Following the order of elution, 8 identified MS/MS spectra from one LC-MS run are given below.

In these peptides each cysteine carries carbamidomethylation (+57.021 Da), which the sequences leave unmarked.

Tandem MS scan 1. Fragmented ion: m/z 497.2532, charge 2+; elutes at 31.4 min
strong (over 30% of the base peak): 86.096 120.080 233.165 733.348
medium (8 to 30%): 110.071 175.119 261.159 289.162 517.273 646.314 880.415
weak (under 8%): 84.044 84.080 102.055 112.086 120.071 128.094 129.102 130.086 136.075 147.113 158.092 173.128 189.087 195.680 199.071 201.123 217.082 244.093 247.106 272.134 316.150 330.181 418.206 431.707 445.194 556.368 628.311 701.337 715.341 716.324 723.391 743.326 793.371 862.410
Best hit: LFSEVENR
Confidence: 99%
Runners-up: -
Chemical formula: C43H68N12O15
Protein: PLU-1 family protein (TGME49_253750, S8F7G4)
Annotation:
immonium E-18: 84.044
immonium L/I: 86.096
immonium E: 102.055
immonium R-17: 112.086
immonium F: 120.080
y1-17: 158.092
y1: 175.119
int SE-28: 189.087
int SE-18: 199.071
int SE: 217.082
a2: 233.165
int EN: 244.093
b2: 261.159
y2-17: 272.134
y2: 289.162
int SEV: 316.150
b3-18: 330.181
y3: 418.206
y7-18^2: 431.707
int SEVE: 445.194
y4: 517.273
y5-18: 628.311
y5: 646.314
y6-18: 715.341
y6-17: 716.324
y6: 733.348
y7-18: 862.410
y7: 880.415

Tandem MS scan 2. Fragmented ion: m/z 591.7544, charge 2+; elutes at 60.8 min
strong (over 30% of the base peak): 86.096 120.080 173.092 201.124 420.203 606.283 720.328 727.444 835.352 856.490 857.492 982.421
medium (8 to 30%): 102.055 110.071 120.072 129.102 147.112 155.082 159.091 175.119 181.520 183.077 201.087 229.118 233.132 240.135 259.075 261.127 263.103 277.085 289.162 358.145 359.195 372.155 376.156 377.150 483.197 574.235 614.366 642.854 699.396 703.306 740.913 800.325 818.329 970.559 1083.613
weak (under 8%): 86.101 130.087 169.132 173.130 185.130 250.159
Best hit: EAFDNWMNR
Confidence: 99%
Runners-up: -
Chemical formula: C51H71N15O16S
Protein: IMC sub-compartment protein ISP3 (ISP3, A0A125YUT6)
Annotation:
a1: 102.055
immonium F: 120.080
immonium W: 159.091
a2: 173.092
y1: 175.119
b2-18: 183.077
b2: 201.087
int FD: 263.103
y2: 289.162
y3: 420.203
y7-17^2: 483.197
y4: 606.283
y5: 720.328
y6-17: 818.329
y6: 835.352
y7: 982.421

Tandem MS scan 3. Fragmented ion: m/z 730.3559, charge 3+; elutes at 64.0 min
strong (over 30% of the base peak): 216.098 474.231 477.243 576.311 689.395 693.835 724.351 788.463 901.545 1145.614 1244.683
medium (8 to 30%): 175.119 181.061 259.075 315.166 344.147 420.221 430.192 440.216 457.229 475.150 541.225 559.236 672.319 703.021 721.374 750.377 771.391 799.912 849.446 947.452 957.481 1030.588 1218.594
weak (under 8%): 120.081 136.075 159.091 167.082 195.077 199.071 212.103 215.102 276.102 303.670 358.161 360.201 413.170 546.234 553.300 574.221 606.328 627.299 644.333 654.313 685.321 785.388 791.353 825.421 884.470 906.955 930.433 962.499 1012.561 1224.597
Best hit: QM[Oxidation]TDVVLPNIDPEDSTSRR
Confidence: 99%
Runners-up: -
Chemical formula: C89H149N27O35S
Protein: Transmembrane protein (TGME49_212300, S8G5E3)
Annotation:
y1: 175.119
b2-64: 212.103
b2-17: 259.075
b2: 276.102
y5^2: 303.670
int PNID: 440.216
y8^2: 474.231
b4-17: 475.150
b5-17: 574.221
y5: 606.328
y12-17^2: 685.321
y12^2: 693.835
p-18^3: 724.351
y13^2: 750.377
b7-18: 785.388
y14^2: 799.912
y15^2: 849.446
y16^2: 906.955
y8-17: 930.433
y8: 947.452
y17^2: 957.481
b11-18: 1224.597

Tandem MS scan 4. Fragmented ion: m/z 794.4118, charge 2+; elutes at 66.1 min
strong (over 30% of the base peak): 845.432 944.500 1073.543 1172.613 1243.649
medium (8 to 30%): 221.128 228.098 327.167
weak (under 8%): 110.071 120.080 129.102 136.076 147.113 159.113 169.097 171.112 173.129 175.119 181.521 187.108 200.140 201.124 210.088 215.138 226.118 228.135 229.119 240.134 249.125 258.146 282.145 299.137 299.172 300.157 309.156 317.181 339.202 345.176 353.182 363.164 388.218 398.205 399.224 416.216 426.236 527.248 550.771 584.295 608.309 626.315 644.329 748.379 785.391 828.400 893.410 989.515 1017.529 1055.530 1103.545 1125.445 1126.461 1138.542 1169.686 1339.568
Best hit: ASSVAVEVPACLAASR
Confidence: 90%
Runners-up: -
Chemical formula: C66H114N20O23S
Protein: Uncharacterized protein (TGME49_214740, S8ESY9)
Annotation:
int SV-28: 159.113
int PA: 169.097
int VA: 171.112
y1: 175.119
int SV: 187.108
int VE-28: 201.124
b3-18: 228.098
int VE: 229.119
int SVA-18: 240.134
int SVA: 258.146
int AVE-18: 282.145
int AVE: 300.157
a4: 317.181
b4-18: 327.167
b4: 345.176
a5: 388.218
b5-18: 398.205
int VAVE: 399.224
b5: 416.216
b7-18: 626.315
b7: 644.329
y7: 748.379
y8-17: 828.400
y8: 845.432
y9: 944.500
y10-18: 1055.530
y10: 1073.543
y11: 1172.613
y12: 1243.649

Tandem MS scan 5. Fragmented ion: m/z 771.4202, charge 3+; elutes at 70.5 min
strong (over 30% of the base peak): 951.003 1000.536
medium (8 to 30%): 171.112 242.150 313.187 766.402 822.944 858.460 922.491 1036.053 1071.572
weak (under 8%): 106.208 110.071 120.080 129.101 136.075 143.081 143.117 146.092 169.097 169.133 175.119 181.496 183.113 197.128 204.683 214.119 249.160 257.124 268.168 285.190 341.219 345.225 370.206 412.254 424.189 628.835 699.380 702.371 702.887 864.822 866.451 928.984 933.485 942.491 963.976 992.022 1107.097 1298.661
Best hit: VAAAVGQALQFTATQRPAGEIGR
Confidence: 99%
Runners-up: -
Chemical formula: C100H166N32O31
Protein: Uncharacterized protein (TGME49_226620, S8GFE6)
Annotation:
immonium F: 120.080
int AA: 143.081
a2: 143.117
int PA: 169.097
b2: 171.112
y1: 175.119
int AAA: 214.119
b3: 242.150
int GQA: 257.124
a4: 285.190
b4: 313.187
y3: 345.225
int GQAL: 370.206
b5: 412.254
y12^2: 628.835
y7: 699.380
y13^2: 702.371
y14^2: 766.402
y15^2: 822.944
y16^2: 858.460
y17^2: 922.491
y18-17^2: 942.491
y18^2: 951.003
y19-17^2: 992.022
y19^2: 1000.536
y20^2: 1036.053
y21^2: 1071.572
y22^2: 1107.097

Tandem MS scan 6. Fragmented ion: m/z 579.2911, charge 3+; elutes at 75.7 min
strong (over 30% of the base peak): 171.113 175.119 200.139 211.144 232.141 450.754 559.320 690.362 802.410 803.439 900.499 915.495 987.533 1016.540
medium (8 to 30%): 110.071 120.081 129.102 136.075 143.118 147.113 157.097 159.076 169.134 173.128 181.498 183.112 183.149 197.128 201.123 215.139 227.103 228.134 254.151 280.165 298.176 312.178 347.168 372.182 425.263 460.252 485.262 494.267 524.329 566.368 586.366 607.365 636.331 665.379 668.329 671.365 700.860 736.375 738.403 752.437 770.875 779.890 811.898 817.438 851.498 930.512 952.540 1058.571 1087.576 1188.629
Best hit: LSAEM[Oxidation]TATLMM[Oxidation]VLHR
Confidence: 95%
Runners-up: -
Chemical formula: C72H126N20O23S3
Protein: Rhoptry neck protein RON3 (RON3, S8EX30)
Annotation:
immonium H: 110.071
a2: 173.128
y1: 175.119
b2-18: 183.112
b2: 201.123
b3-18: 254.151
y2: 312.178
y3: 425.263
y4: 524.329
y5-64: 607.365
y11-64^2: 636.331
y11^2: 668.329
y5: 671.365
y14-64^2: 779.890
y6: 802.410
y14^2: 811.898
y7-64: 851.498
y7: 915.495
y8-64: 952.540
y8: 1016.540
y9: 1087.576
y10: 1188.629

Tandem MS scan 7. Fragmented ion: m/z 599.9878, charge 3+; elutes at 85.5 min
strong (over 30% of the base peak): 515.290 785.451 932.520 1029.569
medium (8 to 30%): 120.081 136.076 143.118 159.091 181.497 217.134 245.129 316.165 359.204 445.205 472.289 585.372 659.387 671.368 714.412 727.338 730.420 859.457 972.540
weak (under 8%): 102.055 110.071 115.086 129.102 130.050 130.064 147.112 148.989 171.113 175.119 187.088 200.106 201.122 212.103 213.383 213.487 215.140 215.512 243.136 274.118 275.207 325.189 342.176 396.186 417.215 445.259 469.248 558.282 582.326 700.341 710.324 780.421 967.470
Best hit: QAAAAANEVIEATLQAAR
Confidence: 90%
Runners-up: -
Chemical formula: C75H128N24O27
Protein: IgA-specific metalloendopeptidase (TGME49_226950, S8EXR9)
Annotation:
immonium E: 102.055
y1: 175.119
b2: 200.106
b4: 342.176
b5-17: 396.186
y4: 445.259
y6: 659.387
b8-17: 710.324
b8: 727.338
y7: 730.420
y8: 859.457
y9: 972.540

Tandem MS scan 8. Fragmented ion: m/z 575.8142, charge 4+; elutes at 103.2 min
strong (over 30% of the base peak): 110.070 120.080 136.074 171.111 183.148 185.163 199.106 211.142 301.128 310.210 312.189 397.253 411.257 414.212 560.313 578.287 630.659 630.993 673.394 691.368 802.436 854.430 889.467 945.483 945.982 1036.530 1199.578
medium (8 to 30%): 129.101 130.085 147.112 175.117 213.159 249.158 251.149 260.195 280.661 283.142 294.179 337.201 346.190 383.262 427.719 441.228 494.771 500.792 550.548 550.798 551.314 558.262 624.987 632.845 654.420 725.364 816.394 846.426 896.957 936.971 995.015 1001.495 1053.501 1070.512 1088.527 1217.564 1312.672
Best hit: TPLVPTLEHLYFSEIYHLK
Confidence: 99%
Runners-up: -
Chemical formula: C111H166N24O29
Protein: Bromodomain-containing protein (TGME49_214240, S8EW24)
Annotation:
immonium H: 110.070
immonium F: 120.080
y1-18: 129.101
y1-17: 130.085
immonium Y: 136.074
y1: 147.112
a2: 171.111
int PL-28: 183.148
int LV-28: 185.163
b2: 199.106
int PL: 211.142
int LV: 213.159
int HL: 251.149
y2: 260.195
y4^2: 280.661
b3-18: 294.179
int YH: 301.128
int PLV: 310.210
b3: 312.189
y5^2: 337.201
y8^3: 346.190
a4: 383.262
y3: 397.253
b4: 411.257
int HLY: 414.212
int PTLE: 441.228
b9^2: 494.771
y18^4: 550.548
y18^4 13C: 550.798
b10^2: 551.314
y4: 560.313
int PTLEH: 578.287
y15^3: 630.659
y15^3 13C: 630.993
b11^2: 632.845
y5: 673.394
int PTLEHL: 691.368
y11^2: 725.364
y6: 802.436
y13^2: 846.426
y7: 889.467
y14^2: 896.957
y15-17^2: 936.971
y15^2: 945.483
y15^2 13C: 945.982
y16^2: 995.015
y8: 1036.530
y9: 1199.578
y10: 1312.672

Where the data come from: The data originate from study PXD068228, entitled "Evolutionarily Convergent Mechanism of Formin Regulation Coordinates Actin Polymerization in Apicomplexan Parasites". The sample originates from Toxoplasma gondii ME49. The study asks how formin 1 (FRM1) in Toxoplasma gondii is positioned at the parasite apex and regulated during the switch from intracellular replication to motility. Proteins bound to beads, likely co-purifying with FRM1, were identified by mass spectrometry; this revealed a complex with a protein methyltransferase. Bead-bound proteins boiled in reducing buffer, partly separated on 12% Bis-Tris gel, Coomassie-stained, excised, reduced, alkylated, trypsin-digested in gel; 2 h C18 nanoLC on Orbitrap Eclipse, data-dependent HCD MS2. Experimental condition: strain: ME49; extract: in-gel tryptic digest. Protein cleavage by trypsin. Acquisition was done on Orbitrap Eclipse.